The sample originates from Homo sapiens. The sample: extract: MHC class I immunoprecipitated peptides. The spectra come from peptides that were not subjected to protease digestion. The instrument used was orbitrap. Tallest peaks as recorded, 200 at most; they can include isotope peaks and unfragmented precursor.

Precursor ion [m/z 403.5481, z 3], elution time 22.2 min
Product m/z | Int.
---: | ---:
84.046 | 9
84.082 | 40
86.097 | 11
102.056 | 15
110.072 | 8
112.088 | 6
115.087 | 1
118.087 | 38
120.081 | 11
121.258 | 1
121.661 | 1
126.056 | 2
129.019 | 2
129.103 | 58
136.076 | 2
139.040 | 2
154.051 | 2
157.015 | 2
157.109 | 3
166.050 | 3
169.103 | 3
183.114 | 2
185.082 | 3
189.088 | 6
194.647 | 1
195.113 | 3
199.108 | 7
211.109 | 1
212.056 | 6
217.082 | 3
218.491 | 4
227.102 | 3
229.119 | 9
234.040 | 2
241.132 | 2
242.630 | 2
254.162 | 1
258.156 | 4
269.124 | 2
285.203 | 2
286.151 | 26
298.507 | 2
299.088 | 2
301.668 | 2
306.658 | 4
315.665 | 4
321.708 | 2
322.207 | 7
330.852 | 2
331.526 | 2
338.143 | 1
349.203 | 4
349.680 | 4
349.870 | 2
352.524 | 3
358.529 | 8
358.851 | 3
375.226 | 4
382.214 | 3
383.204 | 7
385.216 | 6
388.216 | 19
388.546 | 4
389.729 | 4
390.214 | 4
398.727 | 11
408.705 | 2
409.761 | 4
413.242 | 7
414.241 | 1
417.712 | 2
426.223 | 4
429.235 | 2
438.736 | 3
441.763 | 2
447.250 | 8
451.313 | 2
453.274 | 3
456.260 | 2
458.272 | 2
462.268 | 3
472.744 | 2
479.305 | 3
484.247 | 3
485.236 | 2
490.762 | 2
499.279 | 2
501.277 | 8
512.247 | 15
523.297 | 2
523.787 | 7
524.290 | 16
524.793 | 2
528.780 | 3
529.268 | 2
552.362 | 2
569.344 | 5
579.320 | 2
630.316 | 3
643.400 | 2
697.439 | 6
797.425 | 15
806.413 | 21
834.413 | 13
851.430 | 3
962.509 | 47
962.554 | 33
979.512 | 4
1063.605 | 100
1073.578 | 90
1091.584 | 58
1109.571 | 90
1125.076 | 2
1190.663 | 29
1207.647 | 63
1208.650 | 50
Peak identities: y1 +V 118.087; y3 +KE 375.226; y5 +GF 579.320; y8 3+ +RKE 331.526; b2 +SE 217.082; b4 +RK 501.277; b5 +E 630.316; b5 2+ 315.665; b7 +GF 834.413; b7 2+ 417.712; b8 +K 962.509; y2-H2O 229.119; b4-NH3 484.247; b4-NH3 2+ 242.630; b5-H2O 2+ 306.658; b7-H2O 2+ 408.705; a2 189.088; imm. E-H2O 84.046; imm. K-NH3 84.082; imm. E 102.056; imm. R-NH3 112.088; imm. F 120.081
Best hit: SERKEGFKEV (confidence 90%)
Modifications: none | Monoisotopic mass: 1207.6197 Da | Error: +2.3 ppm | Matched intensity: 20% | Bonds covered: 6 of 9 | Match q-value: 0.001 | Protein: Ubiquitin carboxyl-terminal hydrolase 34 (USP34, Q70CQ2) | Residues: 2127-2136 | Organism: Homo sapiens